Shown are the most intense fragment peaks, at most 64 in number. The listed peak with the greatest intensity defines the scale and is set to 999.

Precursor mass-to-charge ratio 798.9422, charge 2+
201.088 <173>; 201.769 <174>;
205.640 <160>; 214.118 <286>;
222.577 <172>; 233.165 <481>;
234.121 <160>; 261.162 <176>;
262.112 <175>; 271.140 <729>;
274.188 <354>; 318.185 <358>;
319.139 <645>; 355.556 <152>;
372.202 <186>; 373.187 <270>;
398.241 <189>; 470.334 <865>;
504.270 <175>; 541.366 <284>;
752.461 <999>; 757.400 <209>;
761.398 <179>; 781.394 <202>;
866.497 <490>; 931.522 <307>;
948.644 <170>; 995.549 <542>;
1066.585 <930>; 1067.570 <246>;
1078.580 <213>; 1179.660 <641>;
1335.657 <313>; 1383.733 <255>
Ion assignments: 752.461 -> y7+ | 1066.585 -> y10+ | 470.334 -> y4+ | 271.140 -> b3+ | 319.139 -> NGF internal | 1179.660 -> y11+ | 995.549 -> y9+ | 866.497 -> y8+ | 214.118 -> b2+ | 541.366 -> y5+
Likeliest peptide: VNGFLAENPNAPIIK
Probability correct: 0.99
Molecular formula: C73H117N19O21
Monoisotopic mass: 1595.8671 Da
Precursor mass error: +1.7 ppm
Matched intensity: 54%
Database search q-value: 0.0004
Protein match: LL-diaminopimelate aminotransferase (dapL, B1XKF6)
Protein positions: 24-38
Neutral mass: 1595.870 Da
Order not fixed by the main ion series: V1-N2, P9-N10, P12-K15

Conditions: Species in the dataset: Synechococcus sp. and Picosynechococcus sp. PCC 7002. APEX2 proximity labelling was used to map the thylakoid lumen proteome of the cyanobacterium Synechococcus sp. PCC 7002. Biotinylated proteins from cells expressing lumen-targeted PsbU-APEX2 were compared with those from cells expressing cytoplasmic GFP-APEX2 (two independent samples each) by label-free proteomics. Conditions of this sample: strain: PCC 7002; material: cells; medium: A+ medium, 37 °C, continuous light; treatment: biotin-phenol 2.5 mM 30 min then H2O2 10 mM 1 min (APEX2 labelling); extract: streptavidin enrichment of biotinylated proteins, on-bead trypsin digest. Digestion enzyme: trypsin. Analysis was carried out on Q Exactive HF-X. Note that fragments of known charge are reported as if singly charged.